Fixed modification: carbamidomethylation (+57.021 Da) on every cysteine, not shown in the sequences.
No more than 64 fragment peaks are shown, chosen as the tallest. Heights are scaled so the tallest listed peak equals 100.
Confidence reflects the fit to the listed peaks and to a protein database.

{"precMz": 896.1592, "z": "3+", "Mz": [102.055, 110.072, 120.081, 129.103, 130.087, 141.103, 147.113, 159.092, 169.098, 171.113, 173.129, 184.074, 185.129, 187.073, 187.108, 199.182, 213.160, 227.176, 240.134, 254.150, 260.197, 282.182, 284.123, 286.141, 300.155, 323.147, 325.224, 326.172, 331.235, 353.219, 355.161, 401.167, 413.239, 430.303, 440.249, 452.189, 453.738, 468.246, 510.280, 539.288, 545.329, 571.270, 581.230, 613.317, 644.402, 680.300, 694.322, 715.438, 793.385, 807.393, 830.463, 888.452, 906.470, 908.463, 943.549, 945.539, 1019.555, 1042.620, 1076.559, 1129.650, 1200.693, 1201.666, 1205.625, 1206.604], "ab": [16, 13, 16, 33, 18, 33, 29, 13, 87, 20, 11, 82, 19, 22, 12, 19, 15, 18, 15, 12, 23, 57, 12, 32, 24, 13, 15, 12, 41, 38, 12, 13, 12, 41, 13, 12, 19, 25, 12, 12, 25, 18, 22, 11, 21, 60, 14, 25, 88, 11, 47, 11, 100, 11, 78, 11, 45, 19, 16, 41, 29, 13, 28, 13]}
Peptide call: GHQEEVLLIGEPALASVLDAVDVALK - 0.99
PTMs: none
Error: -1.2 ppm
Intensity explained: 80%
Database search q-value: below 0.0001
From protein: Inositol hexakisphosphate and diphosphoinositol-pentakisphosphate kinase (NCU07010, V5IPD8)
Protein's organism: Neurospora crassa
Neutral mass: 2685.456 Da
Order not shown by the fragments: G1-Q3, G10-E11, P12-L14
Fragment matches: 906.47 = b8; 793.39 = b7; 169.10 = internal PA; 943.55 = y9; 680.30 = b6; 282.18 = internal PAL; 830.46 = y8; 1019.56 = b9; 331.24 = y3; 430.30 = y4; 1129.65 = y11; 353.22 = internal PALA; 129.10 = y1-H2O; 141.10 = internal PA-CO; 286.14 = internal DAV; 147.11 = y1; 1200.69 = y12; 1205.63 = b11; 545.33 = y5; 715.44 = y7; 300.16 = internal IGE; 260.20 = y2; 581.23 = b5; 187.07 = internal GE; 644.40 = y6; 171.11 = internal IG; 453.74 = b8++; 1042.62 = y10; 199.18 = internal LL-CO; 185.13 = internal AL; 130.09 = y1-NH3; 227.18 = internal LL; 102.06 = imm. E; 213.16 = internal VL; 110.07 = imm. H; 440.25 = internal PALAS; 323.15 = b3; 401.17 = internal DAVD; 187.11 = internal SV; 510.28 = b9++; 284.12 = internal GEP; 355.16 = internal GEPA; 452.19 = b4; 413.24 = internal LIGE; 888.45 = b8-H2O

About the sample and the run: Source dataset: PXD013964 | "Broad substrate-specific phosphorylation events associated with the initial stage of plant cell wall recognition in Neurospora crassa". The sample was obtained from Neurospora crassa. Digestion protease: trypsin. The spectra were recorded on Q Exactive.